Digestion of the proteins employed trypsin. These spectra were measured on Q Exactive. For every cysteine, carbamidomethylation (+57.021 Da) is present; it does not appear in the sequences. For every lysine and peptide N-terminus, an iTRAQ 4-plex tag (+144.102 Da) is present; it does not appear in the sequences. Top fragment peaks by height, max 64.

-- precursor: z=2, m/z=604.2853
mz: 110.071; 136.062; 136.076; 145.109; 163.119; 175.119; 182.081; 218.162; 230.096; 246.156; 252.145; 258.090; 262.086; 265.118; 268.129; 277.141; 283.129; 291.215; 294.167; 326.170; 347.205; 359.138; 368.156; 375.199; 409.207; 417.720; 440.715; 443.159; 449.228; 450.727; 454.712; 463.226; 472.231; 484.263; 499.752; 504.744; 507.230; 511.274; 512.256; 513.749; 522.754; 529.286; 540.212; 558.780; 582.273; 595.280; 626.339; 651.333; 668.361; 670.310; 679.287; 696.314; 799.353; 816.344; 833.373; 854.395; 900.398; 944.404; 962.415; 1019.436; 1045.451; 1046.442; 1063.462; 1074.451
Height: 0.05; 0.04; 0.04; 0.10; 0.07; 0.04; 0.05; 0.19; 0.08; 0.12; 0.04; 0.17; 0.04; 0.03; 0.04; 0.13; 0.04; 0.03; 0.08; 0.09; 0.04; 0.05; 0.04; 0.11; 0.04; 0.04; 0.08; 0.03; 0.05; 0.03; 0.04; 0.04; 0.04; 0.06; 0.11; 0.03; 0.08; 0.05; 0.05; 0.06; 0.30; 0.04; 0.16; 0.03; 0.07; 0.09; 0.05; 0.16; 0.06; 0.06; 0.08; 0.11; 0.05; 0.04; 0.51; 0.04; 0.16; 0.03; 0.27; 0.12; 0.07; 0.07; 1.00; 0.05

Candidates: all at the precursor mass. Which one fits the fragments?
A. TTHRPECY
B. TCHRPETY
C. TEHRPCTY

Best fit: C

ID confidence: 0.99
Peak annotations: Imm-H (110.071), Imm-Y (136.076), cleaved tag (145.109), y1 (182.081), a1 (218.162), int. PC-CO (230.096), b1 (246.156), int. PC (258.090), int. CT (262.086), y2-H2O (265.118), y2 (283.129), int. HR (294.167), b4-NH3++ (326.170), a2 (347.205), int. PCT (359.138), b2 (375.199), y3 (443.159), b6-NH3++ (454.712), b6++ (463.226), a3 (484.263), b7-H2O++ (504.744), b3 (512.256), b7++ (513.749), y4 (540.212), prec-H2O++ (595.280), b4-NH3 (651.333), b4 (668.361), y5-NH3 (679.287), y5 (696.314), y6-NH3 (816.344), y6 (833.373), y7-H2O (944.404), y7 (962.415)